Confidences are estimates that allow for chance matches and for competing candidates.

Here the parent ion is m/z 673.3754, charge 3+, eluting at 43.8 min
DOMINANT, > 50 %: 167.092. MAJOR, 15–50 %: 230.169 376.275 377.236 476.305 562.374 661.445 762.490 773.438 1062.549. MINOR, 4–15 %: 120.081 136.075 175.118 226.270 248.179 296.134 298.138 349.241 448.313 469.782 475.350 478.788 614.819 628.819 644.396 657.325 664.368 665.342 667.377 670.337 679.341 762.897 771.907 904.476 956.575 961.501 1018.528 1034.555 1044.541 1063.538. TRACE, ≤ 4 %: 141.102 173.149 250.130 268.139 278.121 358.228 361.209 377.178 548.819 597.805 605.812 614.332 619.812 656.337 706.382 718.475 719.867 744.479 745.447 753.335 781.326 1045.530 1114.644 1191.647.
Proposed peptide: [TMT6plex]-FVPAEMGTH[Carbamidomethyl]TVSVK[TMT6plex]
Reliability: fairly confident
Calculated monoisotopic mass: 2017.1072 Da; Share of listed intensity explained: 70%; Precursor neutral mass: 2017.104 Da; Order not shown by the fragments: P3-A4
What each peak is: y1 at 376.275 | y2 at 475.350 | y3 at 562.374 | y4 at 661.445 | y5 at 762.490 | y6 at 956.575 | y6++ at 478.788 | y8 at 1114.644 | y12++ at 771.907 | b1 at 377.236 | b2 at 476.305 | b4 at 644.396 | b5 at 773.438 | b6 at 904.476 | b7 at 961.501 | b8 at 1062.549 | b9++ at 628.819 | b10++ at 679.341 | y5-H2O at 744.479 | y6-H2O++ at 469.782 | y8-H2O++ at 548.819 | y9-H2O++ at 614.332 | y12-H2O++ at 762.897 | b8-H2O at 1044.541 | b9-H2O++ at 619.812 | b10-H2O++ at 670.337 | b11-H2O++ at 719.867 | a1 at 349.241 | a2 at 448.313 | a5 at 745.447 | a8 at 1034.555 | precursor-H2O+++ at 667.377 | TH[Carbamidomethyl]-CO internal at 268.139 | TH[Carbamidomethyl] internal at 296.134 | PAE internal at 298.138 | F immonium at 120.081 | tag ion at 230.169

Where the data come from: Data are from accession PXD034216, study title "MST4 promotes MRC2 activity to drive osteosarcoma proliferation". The sample derives from Homo sapiens. The sample: strain: SaOS-2; material: osteosarcoma cells; tmt mix: MST4 overexpression and empty vector control, three replicates each. Proteins were subjected to digestion with trypsin. The mass spectrometer used was Orbitrap Fusion, with HCD as the fragmentation method.